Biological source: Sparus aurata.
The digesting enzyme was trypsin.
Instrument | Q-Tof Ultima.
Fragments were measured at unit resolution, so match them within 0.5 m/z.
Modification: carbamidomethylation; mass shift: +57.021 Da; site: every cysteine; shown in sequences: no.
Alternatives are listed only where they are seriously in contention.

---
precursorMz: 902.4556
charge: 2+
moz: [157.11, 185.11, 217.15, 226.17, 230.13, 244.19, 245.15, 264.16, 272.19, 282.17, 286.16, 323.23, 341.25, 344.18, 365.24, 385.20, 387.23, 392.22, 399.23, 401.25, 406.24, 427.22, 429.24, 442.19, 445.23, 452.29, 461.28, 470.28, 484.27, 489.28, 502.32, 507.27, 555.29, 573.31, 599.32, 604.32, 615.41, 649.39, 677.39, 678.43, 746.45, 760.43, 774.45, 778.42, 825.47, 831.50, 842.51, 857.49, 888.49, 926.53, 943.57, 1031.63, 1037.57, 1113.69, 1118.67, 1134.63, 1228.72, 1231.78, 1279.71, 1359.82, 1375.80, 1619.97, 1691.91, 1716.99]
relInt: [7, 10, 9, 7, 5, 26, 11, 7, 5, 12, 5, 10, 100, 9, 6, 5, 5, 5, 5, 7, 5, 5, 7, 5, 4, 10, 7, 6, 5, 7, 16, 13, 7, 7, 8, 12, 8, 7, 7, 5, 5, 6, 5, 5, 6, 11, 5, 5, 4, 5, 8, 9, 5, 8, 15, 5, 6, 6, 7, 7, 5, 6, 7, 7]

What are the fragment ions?
ion	m/z
y2 +PK	244.19
y3 +P	341.25
y4 +E	470.28
y7 +MQL	842.51
y8 +T	943.57
y10 +GL	1113.69
y11 +D	1228.72
y12 +F	1375.80
y14 +PF	1619.97
y15 +P	1716.99
b2 +SP	185.11
b3 +P	282.17
b4 +F	429.24
y2-18	226.17
y3-18	323.23
y4-18	452.29
y7-17	825.47
y8-17	926.53
b3-18	264.16
a2	157.11
a4	401.25

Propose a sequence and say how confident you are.
SPPFFDGLTMQLEPPK
Estimated confidence: 99%

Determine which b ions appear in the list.
b2, b3 and b4.

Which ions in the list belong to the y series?
y2, y3, y4, y7, y8, y10, y11, y12, y14 and y15.

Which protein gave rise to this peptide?
Cytoplasmic aconitate hydratase (ACO1, A0A671UBX0), residues 665 to 680.